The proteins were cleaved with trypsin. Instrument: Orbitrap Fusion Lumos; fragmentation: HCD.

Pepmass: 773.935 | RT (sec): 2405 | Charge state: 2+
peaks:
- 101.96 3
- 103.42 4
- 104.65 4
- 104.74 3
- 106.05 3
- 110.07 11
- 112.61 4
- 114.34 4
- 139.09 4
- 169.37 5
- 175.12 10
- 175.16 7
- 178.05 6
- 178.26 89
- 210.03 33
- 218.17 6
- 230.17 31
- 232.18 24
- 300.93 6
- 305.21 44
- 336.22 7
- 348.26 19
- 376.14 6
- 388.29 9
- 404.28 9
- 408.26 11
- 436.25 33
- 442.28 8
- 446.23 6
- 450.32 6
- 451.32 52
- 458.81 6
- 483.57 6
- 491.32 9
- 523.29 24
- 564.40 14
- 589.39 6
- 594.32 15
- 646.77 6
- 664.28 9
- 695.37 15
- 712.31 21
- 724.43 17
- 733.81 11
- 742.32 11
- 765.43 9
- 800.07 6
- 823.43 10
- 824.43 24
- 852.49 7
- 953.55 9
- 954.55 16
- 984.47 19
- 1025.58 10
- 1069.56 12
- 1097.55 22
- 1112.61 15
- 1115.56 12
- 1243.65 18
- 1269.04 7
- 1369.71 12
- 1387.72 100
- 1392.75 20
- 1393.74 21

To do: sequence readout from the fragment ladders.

For the precursor at m/z 773.935 in charge state 2+, the neutral mass is 1545.855 Da.

We read the y series from the C-terminus, starting from water plus a proton (19.018):
y1 451.32: +432.30 = K(+304.21)
y2 564.40: +113.08 = L/I
y3 724.43: +160.03 = C(+57.02)
y4 852.49: +128.06 = Q
y5 953.55: +101.06 = T
From the last y ion up to MH+: 593.31 = a gap of unknown composition

Series: b; read from: N-terminus; start: a proton (1.007):
b1 436.25: +435.24 = M with the terminal +304.21
b2 523.29: +87.04 = S
b3 594.32: +71.03 = A
b4 695.37: +101.05 = T
b5 823.43: +128.06 = Q
Delta (MH+ - H2O - last b): 705.42 = a gap of unknown composition

It matches [TMTpro]-MSATQC[Carbamidomethyl]LK[TMTpro], which is 1545.850 Da by calculation. The masses do not tell L from I, so that choice is not read from the ladders.

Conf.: 99%
Explained peaks: 305.21 whole tag; 408.26 a1; 436.25 b1; 451.32 y1; 523.29 b2; 564.40 y2; 594.32 b3; 695.37 b4; 724.43 y3; 765.43 precursor-NH3++; 823.43 b5; 852.49 y4; 953.55 y5